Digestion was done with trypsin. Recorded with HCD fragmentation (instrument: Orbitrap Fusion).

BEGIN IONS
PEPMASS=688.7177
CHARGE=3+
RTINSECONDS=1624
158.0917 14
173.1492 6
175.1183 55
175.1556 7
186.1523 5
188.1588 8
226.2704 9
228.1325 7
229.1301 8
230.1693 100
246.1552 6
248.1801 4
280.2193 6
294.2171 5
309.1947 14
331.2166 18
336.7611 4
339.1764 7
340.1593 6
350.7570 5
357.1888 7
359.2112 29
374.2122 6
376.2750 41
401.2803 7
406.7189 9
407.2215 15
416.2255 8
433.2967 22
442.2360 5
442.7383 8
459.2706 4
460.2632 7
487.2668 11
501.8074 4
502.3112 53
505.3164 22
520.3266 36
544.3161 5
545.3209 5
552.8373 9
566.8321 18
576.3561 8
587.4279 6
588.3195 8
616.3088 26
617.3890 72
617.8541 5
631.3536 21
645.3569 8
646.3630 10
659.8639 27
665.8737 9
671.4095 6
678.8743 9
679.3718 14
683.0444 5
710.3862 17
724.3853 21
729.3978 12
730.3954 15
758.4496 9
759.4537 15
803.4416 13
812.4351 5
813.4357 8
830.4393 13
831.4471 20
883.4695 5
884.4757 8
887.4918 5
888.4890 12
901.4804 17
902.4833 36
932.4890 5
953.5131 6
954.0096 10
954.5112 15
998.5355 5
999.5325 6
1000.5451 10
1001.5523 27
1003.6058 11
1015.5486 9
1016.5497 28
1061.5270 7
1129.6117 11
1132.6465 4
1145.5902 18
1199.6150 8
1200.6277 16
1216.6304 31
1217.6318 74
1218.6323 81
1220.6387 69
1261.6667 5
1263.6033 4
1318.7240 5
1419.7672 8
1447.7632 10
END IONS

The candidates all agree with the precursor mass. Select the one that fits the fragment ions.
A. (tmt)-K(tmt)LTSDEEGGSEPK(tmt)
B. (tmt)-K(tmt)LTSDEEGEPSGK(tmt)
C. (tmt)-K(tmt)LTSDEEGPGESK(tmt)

Choice B, (tmt)-K(tmt)LTSDEEGEPSGK(tmt). Matches among the b and y ions: 16 for A, 22 for B and 16 for C.

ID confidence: 0.99
Fragment matches: 230.1693: whole tag | 294.2171: b1^2 | 309.1947: y4^2 | 350.7570: b2^2 | 376.2750: y1 | 401.2803: b3^2 | 433.2967: y2 | 502.3112: b5^2 | 520.3266: y3 | 566.8321: b6^2 | 587.4279: b1 | 617.3890: y4 | 631.3536: b7^2 | 659.8639: b8^2 | 683.0444: precursor-17^3 | 724.3853: b9^2 | 729.3978: y5-17 | 803.4416: y6 | 932.4890: y7 | 1003.6058: b5 | 1061.5270: y8 | 1132.6465: b6 | 1263.6033: y10 | 1318.7240: b8 | 1419.7672: a9 | 1447.7632: b9